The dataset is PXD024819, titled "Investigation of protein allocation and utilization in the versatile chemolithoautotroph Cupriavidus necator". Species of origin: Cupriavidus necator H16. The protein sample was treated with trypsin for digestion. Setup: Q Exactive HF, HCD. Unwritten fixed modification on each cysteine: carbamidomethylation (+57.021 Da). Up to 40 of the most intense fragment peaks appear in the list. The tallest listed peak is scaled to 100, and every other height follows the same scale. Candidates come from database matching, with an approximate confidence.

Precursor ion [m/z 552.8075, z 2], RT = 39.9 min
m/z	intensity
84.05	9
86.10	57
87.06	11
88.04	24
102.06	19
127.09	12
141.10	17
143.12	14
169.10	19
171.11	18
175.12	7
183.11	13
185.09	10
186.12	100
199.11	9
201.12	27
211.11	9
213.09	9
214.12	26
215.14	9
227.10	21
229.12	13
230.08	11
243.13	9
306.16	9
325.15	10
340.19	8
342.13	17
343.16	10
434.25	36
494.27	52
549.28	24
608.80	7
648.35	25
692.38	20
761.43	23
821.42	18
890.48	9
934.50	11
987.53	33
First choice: VALEAM(diox)VLAR (prob. 40%)
Neutral mass: 1103.600 Da
Matched peaks: 84.05 is immonium E-H2O, 86.10 is immonium L/I, 102.06 is immonium E, 143.12 is a2, 171.11 is b2, 175.12 is y1, 494.27 is y9-H2O^2, 692.38 is y6, 821.42 is y7, 934.50 is y8, 987.53 is y9-H2O